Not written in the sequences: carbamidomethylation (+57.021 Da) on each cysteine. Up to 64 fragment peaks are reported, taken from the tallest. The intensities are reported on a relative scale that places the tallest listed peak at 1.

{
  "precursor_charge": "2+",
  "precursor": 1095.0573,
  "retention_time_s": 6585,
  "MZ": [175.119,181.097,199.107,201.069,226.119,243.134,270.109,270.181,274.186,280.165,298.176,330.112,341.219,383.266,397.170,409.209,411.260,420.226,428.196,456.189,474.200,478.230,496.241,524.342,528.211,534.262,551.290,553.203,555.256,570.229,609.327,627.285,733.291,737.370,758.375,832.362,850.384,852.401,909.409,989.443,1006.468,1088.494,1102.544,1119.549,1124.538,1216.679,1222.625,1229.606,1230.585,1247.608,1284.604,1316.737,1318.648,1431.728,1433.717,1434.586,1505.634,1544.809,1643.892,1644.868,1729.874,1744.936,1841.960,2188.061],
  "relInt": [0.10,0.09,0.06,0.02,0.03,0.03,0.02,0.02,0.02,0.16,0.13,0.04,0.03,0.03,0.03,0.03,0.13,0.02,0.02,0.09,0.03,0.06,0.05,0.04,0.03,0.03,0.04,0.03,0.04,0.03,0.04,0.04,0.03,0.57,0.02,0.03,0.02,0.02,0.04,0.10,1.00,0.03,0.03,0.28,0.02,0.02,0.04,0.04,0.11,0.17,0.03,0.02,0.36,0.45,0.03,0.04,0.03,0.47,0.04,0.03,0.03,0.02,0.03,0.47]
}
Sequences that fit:
1. MSEPTVLLAQLPGDWNYVR (prob. 99%)
Monoisotopic mass: 2188.0987 Da | Share of listed intensity explained: 77% | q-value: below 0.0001 | Observed mass: 2188.100 Da | Stretches of unproven order: M1-E3, N16-Y17
Peak annotations: 1006.468 y8; 737.370 y5; 1544.809 y13; 1431.728 y12; 1318.648 y11; 1119.549 y9; 1247.608 y10; 280.165 int PTV-H2O; 298.176 int PTV; 411.260 int PTVL; 1230.585 y10-NH3; 175.119 y1; 989.443 y8-NH3; 181.097 int PT-H2O; 199.107 int PT; 330.112 b3-H2O; 1643.892 y14; 524.342 int PTVLL; 551.290 y4; 627.285 b6-H2O; 909.409 y7; 1229.606 y10-H2O; 733.291 int PGDWNY; 534.262 y4-NH3; 1841.960 y16; 570.229 int PGDWN; 528.211 b5-H2O; 852.401 y6; 270.109 int PGD; 758.375 b7; 201.069 b2-H2O; 274.186 y2; 1744.936 y15; 420.226 y3-NH3

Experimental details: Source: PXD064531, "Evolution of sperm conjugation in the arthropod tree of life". Recorded for this sample: organism: Cuerna striata; material: spermatostyles (pooled from several males); extract: SDS-PAGE gel slice, in-gel tryptic digest; fraction: gel slice 2. Cleaved with trypsin. The spectra were recorded on Orbitrap Fusion Lumos.